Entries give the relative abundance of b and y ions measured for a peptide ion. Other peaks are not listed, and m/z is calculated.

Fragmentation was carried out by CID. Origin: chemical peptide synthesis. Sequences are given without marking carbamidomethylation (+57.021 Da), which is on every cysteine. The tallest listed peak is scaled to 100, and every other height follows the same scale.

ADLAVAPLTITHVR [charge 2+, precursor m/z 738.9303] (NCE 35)
274.187 1 y2
300.155 5 b3
371.193 9 b4
411.246 2 y3
420.259 1 y7²⁺
468.785 6 y8²⁺
470.261 12 b5
504.303 5 y9²⁺
512.294 7 y4
541.298 15 b6
553.838 7 y10²⁺
589.356 5 y11²⁺
602.340 1 b12²⁺
625.378 4 y5
638.351 1 b7
645.898 14 y12²⁺
651.874 1 b13²⁺
703.412 1 y13²⁺
726.426 5 y6
751.435 1 b8
839.510 2 y7
852.483 1 b9
936.562 100 y8
965.567 1 b10
1007.600 57 y9
1066.614 1 b11
1106.668 12 y10
1177.705 2 y11
1203.673 1 b12
1290.789 1 y12
1302.742 2 b13

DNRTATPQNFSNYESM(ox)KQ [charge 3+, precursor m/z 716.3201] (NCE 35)
230.077 1 b2
244.117 4 b4²⁺
255.123 1 y4²⁺
275.171 9 y2
319.644 1 y5²⁺
330.159 1 b6²⁺
378.685 1 b7²⁺
386.178 3 b3
401.176 2 y6²⁺
422.207 7 y3
442.715 11 b8²⁺
458.197 5 y7²⁺
487.226 6 b4
499.736 19 b9²⁺
509.239 39 y4
558.263 18 b5
573.270 53 b10²⁺
575.248 11 y9²⁺
632.269 16 y10²⁺
638.281 33 y5
659.311 98 b6
673.808 33 b12²⁺
744.825 61 y12²⁺
755.339 48 b13²⁺
756.363 4 b7
795.349 14 y13²⁺
801.345 23 y6
819.861 34 b14²⁺
830.867 6 y14²⁺
863.377 17 b15²⁺
881.391 9 y15²⁺
884.422 18 b8
915.388 24 y7
936.894 44 b16²⁺
959.442 7 y16²⁺
998.465 11 b9
1000.942 100 b17²⁺
1002.420 61 y8
1016.463 1 y17²⁺
1145.533 8 b10
1149.488 8 y9
1232.565 3 b11
1263.531 6 y10
1346.608 1 b12
1391.590 1 y11
1488.642 1 y12
1509.672 1 b13
1589.690 1 y13
1638.714 1 b14
1725.746 1 b15

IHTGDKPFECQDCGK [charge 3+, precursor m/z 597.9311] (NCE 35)
204.134 1 y2
205.113 1 b4²⁺
240.100 1 y4²⁺
251.150 21 b2
262.627 1 b5²⁺
326.674 1 b6²⁺
352.198 3 b3
364.165 13 y3
384.144 1 y6²⁺
409.219 1 b4
448.665 1 y7²⁺
448.735 1 b8²⁺
479.192 1 y4
522.200 1 y8²⁺
524.246 1 b5
570.726 4 y9²⁺
593.271 3 b10²⁺
607.250 1 y5
634.774 5 y10²⁺
652.341 1 b6
657.301 1 b11²⁺
714.814 6 b12²⁺
720.798 17 y12²⁺
749.394 1 b7
767.281 3 y6
771.322 100 y13²⁺
794.830 1 b13²⁺
823.340 2 b14²⁺
839.851 1 y14²⁺
896.324 1 y7
896.462 1 b8
1025.505 1 b9
1043.392 1 y8
1140.445 3 y9
1185.536 1 b10
1268.540 1 y10
1313.594 1 b11

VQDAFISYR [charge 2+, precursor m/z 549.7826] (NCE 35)
175.119 1 y1
228.134 18 b2
269.653 1 y4²⁺
338.182 4 y2
343.161 10 b3
343.187 10 y5²⁺
378.706 1 y6²⁺
414.198 9 b4
425.214 24 y3
436.219 1 y7²⁺
500.248 13 y8²⁺
538.298 20 y4
561.267 4 b5
674.351 9 b6
685.367 26 y5
756.404 16 y6
761.383 2 b7
871.431 100 y7
924.446 1 b8
999.489 1 y8

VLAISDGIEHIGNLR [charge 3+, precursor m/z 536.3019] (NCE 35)
175.119 1 y1
213.160 9 b2
230.137 1 y4²⁺
284.197 3 b3
288.203 1 y2
355.209 1 y6²⁺
397.281 2 b4
402.246 1 y3
419.730 1 y7²⁺
459.267 1 y4
476.272 1 y8²⁺
484.313 1 b5
504.783 2 y9²⁺
518.277 2 b10²⁺
562.296 2 y10²⁺
572.352 1 y5
574.819 1 b11²⁺
599.340 1 b6
603.330 1 b12²⁺
605.812 17 y11²⁺
656.361 1 b7
660.351 1 b13²⁺
662.354 16 y12²⁺
697.873 100 y13²⁺
709.410 1 y6
754.415 5 y14²⁺
769.445 1 b8
838.453 1 y7
898.488 1 b9
951.537 1 y8
1008.559 1 y9
1210.617 1 y11

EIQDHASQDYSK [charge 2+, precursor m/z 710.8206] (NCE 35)
234.145 16 y2
243.134 2 b2
347.661 1 b6²⁺
364.167 2 y6²⁺
371.193 3 b3
397.208 80 y3
399.685 1 y7²⁺
468.215 43 y8²⁺
486.219 5 b4
512.235 27 y4
525.728 11 y9²⁺
589.757 47 y10²⁺
594.252 2 b10²⁺
623.278 34 b5
637.768 4 b11²⁺
640.294 13 y5
646.299 46 y11²⁺
694.315 35 b6
727.326 84 y6
781.348 12 b7
798.363 100 y7
909.406 13 b8
935.422 72 y8
1024.433 68 b9
1050.449 62 y9
1178.507 14 y10
1187.496 30 b10
1274.528 19 b11
1291.591 1 y11

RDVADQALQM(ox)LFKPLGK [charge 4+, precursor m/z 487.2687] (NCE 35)
136.571 1 b2²⁺
147.113 1 y1
159.113 1 y3²⁺
181.460 1 y5³⁺
186.106 1 b3²⁺
204.134 1 y2
207.639 1 y4²⁺
221.624 2 b4²⁺
230.483 1 y6³⁺
268.178 1 y7³⁺
272.135 2 b2
279.138 4 b5²⁺
317.189 1 y8³⁺
317.218 1 y3
343.167 20 b6²⁺
345.221 2 y6²⁺
359.876 2 y9³⁺
371.204 11 b3
378.685 38 b7²⁺
397.570 19 y10³⁺
401.763 1 y7²⁺
414.271 3 y4
421.249 16 y11³⁺
435.227 9 b8²⁺
442.241 22 b4
475.281 4 y8²⁺
499.257 1 b9²⁺
502.278 12 y13³⁺
511.601 1 b13³⁺
525.957 1 y14³⁺
542.366 1 y5
557.268 17 b5
572.774 1 b10²⁺
595.852 100 y10²⁺
600.654 1 b16³⁺
629.316 2 b11²⁺
631.370 59 y11²⁺
685.326 15 b6
689.434 1 y6
695.400 11 y12²⁺
702.851 1 b12²⁺
752.913 4 y13²⁺
756.363 8 b7
766.898 1 b13²⁺
788.432 1 y14²⁺
802.519 1 y7
815.424 1 b14²⁺
869.448 1 b8
871.967 1 b15²⁺
949.554 1 y8
997.506 1 b9
1144.542 1 b10
1257.626 1 b11
1261.734 1 y11

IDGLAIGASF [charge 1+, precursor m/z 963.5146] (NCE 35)
286.140 5 b3
324.155 1 y3
381.177 12 y4
399.224 5 b4
470.261 100 b5
494.261 36 y5
565.298 43 y6
583.345 56 b6
640.366 16 b7
678.382 5 y7
711.404 42 b8
735.404 10 y8
798.436 38 b9
850.430 10 y9